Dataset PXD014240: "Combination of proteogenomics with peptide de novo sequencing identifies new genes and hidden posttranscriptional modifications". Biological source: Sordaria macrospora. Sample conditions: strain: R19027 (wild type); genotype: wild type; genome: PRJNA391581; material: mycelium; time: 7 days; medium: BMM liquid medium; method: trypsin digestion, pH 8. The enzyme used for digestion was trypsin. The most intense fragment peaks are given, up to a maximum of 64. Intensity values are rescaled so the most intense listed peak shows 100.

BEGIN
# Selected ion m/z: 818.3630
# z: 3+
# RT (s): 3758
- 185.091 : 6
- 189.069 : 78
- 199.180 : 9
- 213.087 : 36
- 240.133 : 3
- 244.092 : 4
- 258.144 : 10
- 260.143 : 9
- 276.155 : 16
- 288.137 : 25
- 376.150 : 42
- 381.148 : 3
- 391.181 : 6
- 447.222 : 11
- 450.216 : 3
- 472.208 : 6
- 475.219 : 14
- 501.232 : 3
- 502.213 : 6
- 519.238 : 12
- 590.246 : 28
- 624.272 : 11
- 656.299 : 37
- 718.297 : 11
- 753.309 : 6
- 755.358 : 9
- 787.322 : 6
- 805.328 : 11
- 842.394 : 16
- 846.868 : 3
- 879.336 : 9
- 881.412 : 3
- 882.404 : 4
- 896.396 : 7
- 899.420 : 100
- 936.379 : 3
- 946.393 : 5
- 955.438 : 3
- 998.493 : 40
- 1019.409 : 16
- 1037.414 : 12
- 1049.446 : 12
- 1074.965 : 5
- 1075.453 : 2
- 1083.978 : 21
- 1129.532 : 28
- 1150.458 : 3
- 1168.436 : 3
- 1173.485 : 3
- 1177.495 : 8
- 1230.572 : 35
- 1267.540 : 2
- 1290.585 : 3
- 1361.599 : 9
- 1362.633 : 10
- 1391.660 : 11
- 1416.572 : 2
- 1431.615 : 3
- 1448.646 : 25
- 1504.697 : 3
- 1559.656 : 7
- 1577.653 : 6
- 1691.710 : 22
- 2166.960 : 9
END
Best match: MGVPDYVDQSMTMVGSVHQDEK [0.99]
PTMs: none
Calculated monoisotopic mass: 2452.0709 Da
Mass error: -1.5 ppm
Explained intensity: 74%
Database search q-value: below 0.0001
Source protein: Enoyl reductase (ER) domain-containing protein (SMACR_06438, A0A8S8ZKD0)
Measured neutral mass: 2452.067 Da
Peak assignments: 276.16: y2; 391.18: y3; 519.24: y4; 656.30: y5; 755.36: y6; 842.39: y7; 899.42: y8; 450.22: y8²⁺; 998.49: y9; 1129.53: y10; 1230.57: y11; 1361.60: y12; 1448.65: y13; 1691.71: y15; 189.07: b2; 288.14: b3; 258.14: y2-H2O; 501.23: y4-H2O; 502.21: y4-NH3; 881.41: y8-H2O; 882.40: y8-NH3; 1431.62: y13-NH3; 1559.66: y14-NH3; 1074.97: y19-NH3²⁺; 1075.45: b10-NH3; 260.14: a3; 185.09: internal PD-CO; 213.09: internal PD; 244.09: internal DQ; 376.15: internal PDY; 381.15: internal HQD; 475.22: internal VPDY; 590.25: internal PDYVD